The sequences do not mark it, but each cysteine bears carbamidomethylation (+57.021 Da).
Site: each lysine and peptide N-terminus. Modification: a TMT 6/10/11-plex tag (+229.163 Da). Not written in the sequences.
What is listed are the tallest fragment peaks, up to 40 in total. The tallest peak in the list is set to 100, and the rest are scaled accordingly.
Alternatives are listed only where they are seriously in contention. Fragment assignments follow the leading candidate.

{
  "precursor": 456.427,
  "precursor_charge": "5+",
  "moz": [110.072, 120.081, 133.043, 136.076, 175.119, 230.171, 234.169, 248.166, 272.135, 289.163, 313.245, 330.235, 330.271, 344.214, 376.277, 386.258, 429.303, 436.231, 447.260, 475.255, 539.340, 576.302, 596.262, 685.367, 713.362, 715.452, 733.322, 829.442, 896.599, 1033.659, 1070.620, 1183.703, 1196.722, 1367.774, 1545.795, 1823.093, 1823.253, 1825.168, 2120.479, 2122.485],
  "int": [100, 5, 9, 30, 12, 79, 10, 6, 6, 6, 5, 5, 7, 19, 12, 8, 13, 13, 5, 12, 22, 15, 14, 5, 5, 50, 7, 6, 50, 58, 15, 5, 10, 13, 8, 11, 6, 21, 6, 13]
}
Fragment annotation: 110.072 imm H | 120.081 imm F | 133.043 imm C(cam) | 175.119 y1 | 230.171 cleaved tag | 272.135 y2-NH3 | 289.163 y2 | 344.214 b1 | 436.231 y3 | 447.260 a2 | 475.255 b2 | 576.302 b3 | 596.262 y4 | 685.367 a4 | 713.362 b4 | 733.322 y5 | 1070.620 b5 | 1183.703 b6 | 1545.795 b9
Putative peptide: NMTHKLCSDHCFNR
Conf.: 99%
Formula: C89[13C]8H154N28[15N]2O27S3 | Explained intensity: 48% | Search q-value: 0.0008 | Measured neutral mass: 2277.099 Da

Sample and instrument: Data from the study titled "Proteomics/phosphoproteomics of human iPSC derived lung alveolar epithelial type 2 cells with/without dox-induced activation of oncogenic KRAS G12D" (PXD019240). Sample source (organism): Homo sapiens. The sample: strain: iPSC line with NKX2-1 GFP and SFTPC tdTomato reporters; material: iPSC-derived alveolar epithelial type 2 cells; genotype: doxycycline-inducible KRAS G12D in AAVS1; extract: whole proteome; tmt mix: doxycycline vs vehicle. Proteolysis was carried out with trypsin. Which instrument? Q Exactive HF-X. The software merged each recognised isotope cluster into one peak at charge 1.